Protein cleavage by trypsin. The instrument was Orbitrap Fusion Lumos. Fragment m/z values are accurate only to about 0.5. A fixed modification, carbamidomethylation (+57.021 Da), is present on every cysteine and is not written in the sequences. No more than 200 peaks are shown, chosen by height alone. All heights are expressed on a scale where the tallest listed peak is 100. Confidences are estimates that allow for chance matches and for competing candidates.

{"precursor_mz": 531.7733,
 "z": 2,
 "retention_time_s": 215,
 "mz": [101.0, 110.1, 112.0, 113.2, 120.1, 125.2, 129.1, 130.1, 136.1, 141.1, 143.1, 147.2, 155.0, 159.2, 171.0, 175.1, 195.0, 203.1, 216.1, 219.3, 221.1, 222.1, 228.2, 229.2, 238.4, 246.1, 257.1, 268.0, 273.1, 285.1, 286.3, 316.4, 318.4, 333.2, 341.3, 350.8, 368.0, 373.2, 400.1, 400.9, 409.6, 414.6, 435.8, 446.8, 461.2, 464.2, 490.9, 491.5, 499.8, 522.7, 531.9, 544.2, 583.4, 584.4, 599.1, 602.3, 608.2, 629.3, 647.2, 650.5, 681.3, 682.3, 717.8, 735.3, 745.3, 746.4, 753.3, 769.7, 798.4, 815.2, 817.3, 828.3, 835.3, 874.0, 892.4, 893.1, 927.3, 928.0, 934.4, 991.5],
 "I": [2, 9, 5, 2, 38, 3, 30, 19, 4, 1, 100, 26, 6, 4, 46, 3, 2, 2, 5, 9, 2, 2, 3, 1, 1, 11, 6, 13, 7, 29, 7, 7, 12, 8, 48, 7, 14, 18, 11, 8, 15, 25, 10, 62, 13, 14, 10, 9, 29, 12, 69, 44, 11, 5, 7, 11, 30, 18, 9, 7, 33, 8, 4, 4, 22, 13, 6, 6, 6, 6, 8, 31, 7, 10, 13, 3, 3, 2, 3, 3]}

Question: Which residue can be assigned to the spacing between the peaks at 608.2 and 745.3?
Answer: Delta = 137.1; match: histidine (H) (residue mass 137.1).

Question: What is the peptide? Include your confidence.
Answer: {"AVFHM[+15.9949]QSVK": "99%"}

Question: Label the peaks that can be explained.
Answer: y1 +K 147.2, y2 +V 246.1, y3 +S 333.2, y4 +Q 461.2, y5 +M[+15.9949] 608.2, y6 +H 745.3, y6++ 373.2, y7 +F 892.4, y7++ 446.8, y8 +V 991.5, b2 +AV 171.0, b5 +FHM[+15.9949] 602.3, b7 +QS 817.3, y1-H2O 129.1, a2 143.1, p-H2O++ 522.7, Imm-H 110.1, Imm-F 120.1, y6 13C 746.4